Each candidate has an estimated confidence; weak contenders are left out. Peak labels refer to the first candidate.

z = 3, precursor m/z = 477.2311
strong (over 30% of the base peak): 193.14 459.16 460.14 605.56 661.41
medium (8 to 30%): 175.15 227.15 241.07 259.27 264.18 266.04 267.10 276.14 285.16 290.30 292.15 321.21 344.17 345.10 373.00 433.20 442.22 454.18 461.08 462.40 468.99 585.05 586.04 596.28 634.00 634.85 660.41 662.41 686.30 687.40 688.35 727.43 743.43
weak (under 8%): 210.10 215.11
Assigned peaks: 193.14 -> a1 | 344.17 -> y5^2+ | 433.20 -> b3 | 596.28 -> b4 | 605.56 -> y9^2+ | 687.40 -> y5 | 688.35 -> y5 isotope | 743.43 -> b5
Peptide candidates:
1) (cam)-YPDYFPEWKK (prob. 0.30)
2) YPD(cam)YFPEWKK (prob. 0.10)
Positional isomers that this scan does not fully resolve.

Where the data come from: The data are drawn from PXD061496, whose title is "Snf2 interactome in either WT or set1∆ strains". Sample source (organism): Saccharomyces cerevisiae. Sample details: material: Snf2-GFP affinity purification; extract: GFP nanobody pull-down, in-gel trypsin digest. Enzymatic digestion was performed using trypsin. The experiment used Orbitrap Fusion as its mass spectrometer. Low-resolution MS/MS; allow 0.5 m/z on fragment masses.